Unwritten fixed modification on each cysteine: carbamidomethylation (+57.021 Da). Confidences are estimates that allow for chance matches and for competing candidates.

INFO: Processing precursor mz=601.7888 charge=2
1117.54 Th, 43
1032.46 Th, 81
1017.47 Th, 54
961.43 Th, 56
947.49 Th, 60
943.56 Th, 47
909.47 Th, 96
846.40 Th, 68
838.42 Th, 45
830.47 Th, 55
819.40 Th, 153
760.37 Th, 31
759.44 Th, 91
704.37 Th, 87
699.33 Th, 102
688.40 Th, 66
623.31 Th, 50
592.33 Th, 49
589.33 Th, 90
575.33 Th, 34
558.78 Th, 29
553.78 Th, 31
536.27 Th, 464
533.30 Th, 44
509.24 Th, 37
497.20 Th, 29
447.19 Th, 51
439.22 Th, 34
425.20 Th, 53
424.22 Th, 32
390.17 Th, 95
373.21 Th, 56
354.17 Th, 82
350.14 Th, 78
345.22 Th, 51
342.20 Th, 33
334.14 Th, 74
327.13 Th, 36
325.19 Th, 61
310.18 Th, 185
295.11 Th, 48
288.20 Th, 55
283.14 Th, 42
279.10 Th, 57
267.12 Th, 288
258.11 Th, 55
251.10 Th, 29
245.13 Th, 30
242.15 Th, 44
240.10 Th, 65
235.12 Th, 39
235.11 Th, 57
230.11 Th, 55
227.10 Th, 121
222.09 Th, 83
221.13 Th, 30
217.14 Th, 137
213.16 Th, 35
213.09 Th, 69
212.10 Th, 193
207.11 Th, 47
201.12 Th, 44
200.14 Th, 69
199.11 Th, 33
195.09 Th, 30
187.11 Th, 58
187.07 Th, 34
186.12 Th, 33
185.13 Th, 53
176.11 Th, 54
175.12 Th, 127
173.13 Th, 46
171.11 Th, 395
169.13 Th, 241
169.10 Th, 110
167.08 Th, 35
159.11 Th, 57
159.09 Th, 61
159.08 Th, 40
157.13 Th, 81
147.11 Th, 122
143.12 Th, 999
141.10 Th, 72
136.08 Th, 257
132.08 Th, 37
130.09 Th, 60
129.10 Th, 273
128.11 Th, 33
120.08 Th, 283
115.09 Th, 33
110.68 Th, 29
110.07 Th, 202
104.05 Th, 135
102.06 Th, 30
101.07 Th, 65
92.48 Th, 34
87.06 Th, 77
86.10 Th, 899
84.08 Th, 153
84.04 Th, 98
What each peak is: 147.11 [y1], 310.18 [y2], 439.22 [y3], 536.27 [y4], 699.33 [y5], 846.40 [y6], 961.43 [y7], 1032.46 [y8], 171.11 [b2], 242.15 [b3], 129.10 [y1-H2O], 130.09 [y1-NH3], 143.12 [a2], 334.14 [internal ADF], 390.17 [internal YPE], 497.20 [internal ADFY], 84.04 [Imm-E-H2O], 84.08 [Imm-K-NH3], 102.06 [Imm-E], 120.08 [Imm-F], 136.08 [Imm-Y]
Hits:
* AVADFYPEYK (99%)
PTMs: none
Calculated mass: 1201.5655 Da
Mass error: -2.1 ppm
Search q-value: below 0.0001
Protein: V-type proton ATPase subunit (LOC127351305, A0A8C4HLS7)
Residues: 287-296
Precursor neutral mass: 1201.563 Da

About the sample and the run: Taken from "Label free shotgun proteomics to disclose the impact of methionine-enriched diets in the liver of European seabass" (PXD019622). Taxonomy: Dicentrarchus labrax. Protease for the digest: trypsin. The peptides were measured on Q Exactive.